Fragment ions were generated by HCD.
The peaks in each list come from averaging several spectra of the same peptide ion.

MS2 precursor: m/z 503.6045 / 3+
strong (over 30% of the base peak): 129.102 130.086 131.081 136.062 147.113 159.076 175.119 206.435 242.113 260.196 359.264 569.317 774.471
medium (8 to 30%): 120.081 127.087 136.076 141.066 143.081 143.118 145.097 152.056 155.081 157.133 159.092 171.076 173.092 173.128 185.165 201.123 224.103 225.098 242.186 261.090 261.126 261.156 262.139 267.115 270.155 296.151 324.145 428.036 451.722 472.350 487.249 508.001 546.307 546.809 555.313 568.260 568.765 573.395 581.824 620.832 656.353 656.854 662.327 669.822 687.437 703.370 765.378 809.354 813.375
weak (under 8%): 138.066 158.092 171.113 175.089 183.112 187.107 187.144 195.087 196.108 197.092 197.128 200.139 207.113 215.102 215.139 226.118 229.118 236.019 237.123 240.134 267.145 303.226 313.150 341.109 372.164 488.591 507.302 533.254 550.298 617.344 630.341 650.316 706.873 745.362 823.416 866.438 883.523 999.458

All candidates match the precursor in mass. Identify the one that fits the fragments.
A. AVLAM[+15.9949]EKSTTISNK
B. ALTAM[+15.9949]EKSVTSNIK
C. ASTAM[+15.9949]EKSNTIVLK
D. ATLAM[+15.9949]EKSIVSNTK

Candidate C: ASTAM[+15.9949]EKSNTIVLK.

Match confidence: 99%
Marked peaks:
y1-H2O: 129.10
y1-NH3: 130.09
a2: 131.08
b2-H2O: 141.07
y1: 147.11
b2: 159.08
b3-H2O: 242.11
y2-H2O: 242.19
y2: 260.20
b4-H2O: 313.15
y3: 359.26
y4: 472.35
y9-H2O^2: 507.30
y5: 573.40
y6: 687.44
y7: 774.47